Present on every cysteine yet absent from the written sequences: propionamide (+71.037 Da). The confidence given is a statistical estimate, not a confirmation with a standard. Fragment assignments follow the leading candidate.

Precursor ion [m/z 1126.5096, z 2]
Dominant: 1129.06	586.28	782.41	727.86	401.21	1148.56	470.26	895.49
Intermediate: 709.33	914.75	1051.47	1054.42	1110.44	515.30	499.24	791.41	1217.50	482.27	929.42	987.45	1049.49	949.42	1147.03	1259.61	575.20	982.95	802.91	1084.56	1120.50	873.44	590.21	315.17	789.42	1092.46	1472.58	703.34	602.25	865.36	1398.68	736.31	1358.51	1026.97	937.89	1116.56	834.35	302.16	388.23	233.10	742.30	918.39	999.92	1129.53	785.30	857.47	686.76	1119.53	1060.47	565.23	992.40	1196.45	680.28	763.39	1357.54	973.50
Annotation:
401.21 y3
992.40 y8
1357.54 y11
499.24 b6
586.28 b7
782.41 b9
895.49 b10
482.27 y4-18
Leading candidate: SGGSPLSPVIYDSDM(ox)DDVPER [0.90]
Modified residues: oxidation on M15
Monoisotopic mass: 2250.9951 Da
Cleavages seen: 6 of 20
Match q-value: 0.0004
Protein match: Seizure 6-like protein 2 (SEZ6L2, Q6UXD5)
Location: 408-428
Observed mass: 2251.005 Da

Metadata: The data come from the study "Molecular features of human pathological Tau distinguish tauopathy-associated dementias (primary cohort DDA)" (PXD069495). Sample from Homo sapiens. Conditions of this sample: material: cerebral cortex; clinical group: chronic traumatic encephalopathy; extract: sarkosyl-insoluble fraction. The protein sample was treated with trypsin for digestion. The data come from timsTOF Pro.